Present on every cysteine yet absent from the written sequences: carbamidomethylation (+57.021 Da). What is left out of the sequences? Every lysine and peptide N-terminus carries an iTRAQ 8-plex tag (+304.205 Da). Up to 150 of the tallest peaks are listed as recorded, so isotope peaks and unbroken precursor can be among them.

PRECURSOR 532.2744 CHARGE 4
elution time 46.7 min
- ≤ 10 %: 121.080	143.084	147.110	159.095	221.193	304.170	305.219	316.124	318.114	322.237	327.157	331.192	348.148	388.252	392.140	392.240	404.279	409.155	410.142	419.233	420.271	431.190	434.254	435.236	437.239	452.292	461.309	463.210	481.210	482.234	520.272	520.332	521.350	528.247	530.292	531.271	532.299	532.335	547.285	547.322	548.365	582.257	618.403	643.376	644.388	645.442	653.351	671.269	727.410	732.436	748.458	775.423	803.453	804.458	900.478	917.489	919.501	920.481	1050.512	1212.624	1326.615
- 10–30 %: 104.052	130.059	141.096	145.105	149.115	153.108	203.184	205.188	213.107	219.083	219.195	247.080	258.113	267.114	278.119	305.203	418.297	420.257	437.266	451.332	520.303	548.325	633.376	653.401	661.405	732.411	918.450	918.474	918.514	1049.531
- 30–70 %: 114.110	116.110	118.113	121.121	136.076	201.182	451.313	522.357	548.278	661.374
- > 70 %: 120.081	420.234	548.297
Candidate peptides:
- DQLAADMYNFMAK: secure
Intensity explained: 46%; Bond coverage: 11 of 12; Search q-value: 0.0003; Measured neutral mass: 2125.068 Da; Stretches of unproven order: Y8-N9
Identified fragments: 548.297 (b2+), 420.234 (b1+), 114.110 (reporter ion), 136.076 (immonium Y), 116.110 (reporter ion), 522.357 (y2+), 451.313 (y1+), 118.113 (reporter ion), 121.121 (reporter ion), 661.374 (b3+), 918.474 (b6+), 520.303 (a2+), 1049.531 (b7+), 653.401 (y3+), 104.052 (immonium M), 732.411 (b4+), 633.376 (a3+), 392.240 (a1+), 900.478 (b6-H2O+), 530.292 (b2-H2O+), 643.376 (b3-H2O+), 803.453 (b5+), 1326.615 (b9+)

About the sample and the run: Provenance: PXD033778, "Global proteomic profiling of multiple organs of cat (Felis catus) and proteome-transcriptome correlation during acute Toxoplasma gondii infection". Sample from Felis catus. Recorded for this sample: time: 7 days post-infection. Digest: trypsin. Instrument: TripleTOF 5600.